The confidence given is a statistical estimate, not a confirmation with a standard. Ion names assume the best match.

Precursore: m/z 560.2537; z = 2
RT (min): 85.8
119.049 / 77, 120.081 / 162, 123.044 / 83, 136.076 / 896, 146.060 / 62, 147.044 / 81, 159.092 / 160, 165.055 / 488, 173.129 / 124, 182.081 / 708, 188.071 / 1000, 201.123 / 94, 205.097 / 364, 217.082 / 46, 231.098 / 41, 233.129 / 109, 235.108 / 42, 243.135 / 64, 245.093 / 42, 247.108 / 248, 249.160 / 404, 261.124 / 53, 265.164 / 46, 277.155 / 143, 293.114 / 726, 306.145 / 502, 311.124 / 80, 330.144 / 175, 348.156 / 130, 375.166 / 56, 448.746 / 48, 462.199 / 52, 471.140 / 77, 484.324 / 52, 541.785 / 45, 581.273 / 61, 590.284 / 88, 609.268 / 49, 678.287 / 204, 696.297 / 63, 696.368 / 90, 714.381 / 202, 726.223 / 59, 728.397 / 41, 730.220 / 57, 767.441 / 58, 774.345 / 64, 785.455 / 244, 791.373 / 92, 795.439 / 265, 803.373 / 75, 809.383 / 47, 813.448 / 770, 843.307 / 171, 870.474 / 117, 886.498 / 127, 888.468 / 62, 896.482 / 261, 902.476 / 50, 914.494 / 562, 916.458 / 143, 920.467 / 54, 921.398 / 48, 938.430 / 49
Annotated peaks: 182.081 [y(1) +Y], 311.124 [y(2) +E], 235.108 [b(2) +FS], 609.268 [b(5) +NPY], 696.297 [b(6) +S], 809.383 [b(7) +I], 938.430 [b(8) +E], 293.114 [y(2)-H2O], 678.287 [b(6)-H2O], 791.373 [b(7)-H2O], 921.398 [b(8)-NH3], 581.273 [a(5)], 330.144 [internal PYS-H2O], 348.156 [internal PYS], 375.166 [internal NPY], 462.199 [internal SNPY], 590.284 [internal PYSIE], 120.081 [Imm-F], 136.076 [Imm-Y]
Proposed sequence: FSNPYSIEY (secure, 99%)
Molecular formula: C53H70N10O17 | Calculated mass: 1118.4920 Da | Bonds covered: 5 of 8 | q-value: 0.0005 | From protein: Interferon-induced protein with tetratricopeptide repeats 3 (IFIT3, O14879) | Protein's organism: Homo sapiens | Precursor neutral mass: 1118.493 Da | Residues the ladder does not order: F1-S2, N3-Y5

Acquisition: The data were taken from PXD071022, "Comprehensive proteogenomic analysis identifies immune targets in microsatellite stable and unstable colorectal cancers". Biological source: Homo sapiens. Conditions of this sample: material: primary tumor tissue (colon); clinical group: colorectal signet ring cell carcinoma; extract: HLA class I peptides (W6/32 immunoprecipitation). The peptides were not produced by a protease digestion step. The measurements were made on Orbitrap Ascend.